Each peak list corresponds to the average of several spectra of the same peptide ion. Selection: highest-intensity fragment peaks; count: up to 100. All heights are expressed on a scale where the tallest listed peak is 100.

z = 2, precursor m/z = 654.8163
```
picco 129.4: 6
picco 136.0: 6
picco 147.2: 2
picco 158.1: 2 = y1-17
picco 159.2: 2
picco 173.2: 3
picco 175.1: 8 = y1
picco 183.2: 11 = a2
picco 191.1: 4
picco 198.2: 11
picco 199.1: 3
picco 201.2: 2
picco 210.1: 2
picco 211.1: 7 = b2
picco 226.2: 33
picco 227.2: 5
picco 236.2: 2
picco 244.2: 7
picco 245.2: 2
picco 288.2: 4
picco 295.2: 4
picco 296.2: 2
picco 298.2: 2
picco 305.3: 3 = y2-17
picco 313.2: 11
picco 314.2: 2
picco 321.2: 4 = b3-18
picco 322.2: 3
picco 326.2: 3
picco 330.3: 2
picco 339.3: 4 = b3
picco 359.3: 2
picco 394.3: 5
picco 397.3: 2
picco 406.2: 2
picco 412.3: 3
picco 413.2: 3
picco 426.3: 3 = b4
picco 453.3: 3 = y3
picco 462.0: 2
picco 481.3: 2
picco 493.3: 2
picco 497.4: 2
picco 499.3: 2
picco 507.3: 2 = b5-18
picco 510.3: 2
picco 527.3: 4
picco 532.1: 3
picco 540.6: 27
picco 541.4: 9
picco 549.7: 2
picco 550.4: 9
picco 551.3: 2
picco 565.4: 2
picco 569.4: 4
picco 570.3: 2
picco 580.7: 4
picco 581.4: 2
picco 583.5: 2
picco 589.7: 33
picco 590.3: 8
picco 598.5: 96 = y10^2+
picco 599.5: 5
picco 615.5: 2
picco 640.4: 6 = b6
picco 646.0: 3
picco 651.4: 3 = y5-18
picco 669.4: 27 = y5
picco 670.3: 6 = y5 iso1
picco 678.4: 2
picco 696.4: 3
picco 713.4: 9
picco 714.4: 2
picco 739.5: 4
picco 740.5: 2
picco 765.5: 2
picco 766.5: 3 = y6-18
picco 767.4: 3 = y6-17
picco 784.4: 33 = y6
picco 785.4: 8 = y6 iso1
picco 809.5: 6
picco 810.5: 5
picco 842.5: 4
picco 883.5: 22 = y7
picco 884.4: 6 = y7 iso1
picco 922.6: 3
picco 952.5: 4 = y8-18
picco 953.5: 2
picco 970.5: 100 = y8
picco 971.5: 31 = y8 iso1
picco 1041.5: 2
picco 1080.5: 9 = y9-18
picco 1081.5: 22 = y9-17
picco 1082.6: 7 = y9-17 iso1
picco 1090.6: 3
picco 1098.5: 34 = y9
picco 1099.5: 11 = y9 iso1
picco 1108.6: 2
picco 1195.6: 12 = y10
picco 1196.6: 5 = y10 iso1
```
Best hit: IPQSVDESMFR (confidence 99%)
Elemental formula: C56H89N15O19S

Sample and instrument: This one is from Zea mays. How were the ions fragmented? By HCD. Fragments were measured at unit resolution, so match them within 0.5 m/z.